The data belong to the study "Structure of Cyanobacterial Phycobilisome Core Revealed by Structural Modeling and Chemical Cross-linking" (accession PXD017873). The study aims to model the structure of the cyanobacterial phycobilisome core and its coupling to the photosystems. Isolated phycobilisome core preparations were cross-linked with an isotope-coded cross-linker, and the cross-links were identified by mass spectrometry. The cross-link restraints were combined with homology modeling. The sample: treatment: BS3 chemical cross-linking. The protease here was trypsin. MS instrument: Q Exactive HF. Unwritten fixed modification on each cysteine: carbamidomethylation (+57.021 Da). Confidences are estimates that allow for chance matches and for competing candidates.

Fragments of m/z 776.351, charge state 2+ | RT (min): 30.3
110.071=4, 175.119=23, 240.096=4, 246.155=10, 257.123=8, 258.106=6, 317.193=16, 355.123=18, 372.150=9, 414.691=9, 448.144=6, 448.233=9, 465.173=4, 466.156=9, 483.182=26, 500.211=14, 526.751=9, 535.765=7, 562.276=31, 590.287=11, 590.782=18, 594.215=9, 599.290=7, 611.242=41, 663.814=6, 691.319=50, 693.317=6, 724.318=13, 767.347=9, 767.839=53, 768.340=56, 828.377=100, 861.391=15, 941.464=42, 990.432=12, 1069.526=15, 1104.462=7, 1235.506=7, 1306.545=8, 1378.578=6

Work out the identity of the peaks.
m/z 175.119: y1 +R
m/z 246.155: y2 +A
m/z 317.193: y3 +A
m/z 448.233: y4 +M
m/z 562.276: y5 +N
m/z 691.319: y6 +E
m/z 828.377: y7 +H
m/z 414.691: y7^2
m/z 941.464: y8 +L
m/z 1069.526: y9 +Q
m/z 599.290: y10^2 +Q
m/z 663.814: y11^2 +E
m/z 355.123: b3 +[Gln->pyro-Glu]-QNE
m/z 483.182: b4 +Q
m/z 611.242: b5 +Q
m/z 724.318: b6 +L
m/z 861.391: b7 +H
m/z 990.432: b8 +E
m/z 1104.462: b9 +N
m/z 1235.506: b10 +M
m/z 1306.545: b11 +A
m/z 526.751: y9-17^2
m/z 590.287: y10-18^2
m/z 590.782: y10-17^2
m/z 465.173: b4-18
m/z 466.156: b4-17
m/z 594.215: b5-17
m/z 767.347: precursor-18^2
m/z 767.839: precursor-17^2
m/z 240.096: EQ-18 internal
m/z 257.123: QQ internal
m/z 258.106: EQ internal
m/z 372.150: NEQ internal
m/z 500.211: NEQQ internal
m/z 110.071: Imm-H
m/z 768.340: precursor-17^2+i

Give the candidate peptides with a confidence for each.
[Gln->pyro-Glu]-QNEQQLHENMAAR
ID confidence: very strong

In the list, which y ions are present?
y1, y2, y3, y4, y5, y6, y7, y8, y9, y10 and y11.

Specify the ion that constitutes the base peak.
m/z 828.377 is y7: the last 7 residues (HENMAAR), charge 1+.

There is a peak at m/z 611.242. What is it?
m/z 611.242: b5, the first 5 residues (QNEQQ), charge 1+.

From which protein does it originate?
Ssl0467 protein (ssl0467, P73875), residues 16 to 28.